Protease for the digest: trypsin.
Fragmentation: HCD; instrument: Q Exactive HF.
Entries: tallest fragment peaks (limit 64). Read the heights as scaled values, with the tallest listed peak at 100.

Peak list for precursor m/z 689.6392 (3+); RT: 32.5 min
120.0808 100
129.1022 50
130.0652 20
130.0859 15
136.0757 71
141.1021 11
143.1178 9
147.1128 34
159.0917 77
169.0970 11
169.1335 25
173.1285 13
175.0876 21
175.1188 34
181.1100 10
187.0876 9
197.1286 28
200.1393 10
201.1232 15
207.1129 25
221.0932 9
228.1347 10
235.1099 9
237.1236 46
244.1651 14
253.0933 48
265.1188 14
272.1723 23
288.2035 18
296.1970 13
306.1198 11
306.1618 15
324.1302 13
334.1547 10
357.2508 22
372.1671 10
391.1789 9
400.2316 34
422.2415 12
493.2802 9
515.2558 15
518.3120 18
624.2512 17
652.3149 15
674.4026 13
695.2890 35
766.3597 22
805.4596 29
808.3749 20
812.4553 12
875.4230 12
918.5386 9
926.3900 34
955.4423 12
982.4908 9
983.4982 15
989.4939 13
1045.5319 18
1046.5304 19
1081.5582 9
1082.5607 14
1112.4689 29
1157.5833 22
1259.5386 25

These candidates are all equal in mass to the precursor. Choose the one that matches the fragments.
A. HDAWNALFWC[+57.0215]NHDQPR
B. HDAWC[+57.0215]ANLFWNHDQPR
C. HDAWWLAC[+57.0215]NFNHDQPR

A (HDAWNALFWC[+57.0215]NHDQPR). b and y ions matched in the spectrum: 15 for A, 8 for B and 8 for C.

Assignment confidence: 0.99
Marked peaks:
F immonium	120.08
W immonium	159.09
y1	175.12
b2	253.09
y2	272.17
b3-H2O	306.12
FW-CO internal	306.16
b3	324.13
FW internal	334.15
AWN internal	372.17
y3	400.23
y4	515.26
b5	624.25
y5	652.31
b6	695.29
y6	766.36
b7	808.37
y7	926.39
b8	955.44
y8	1112.47
y9	1259.54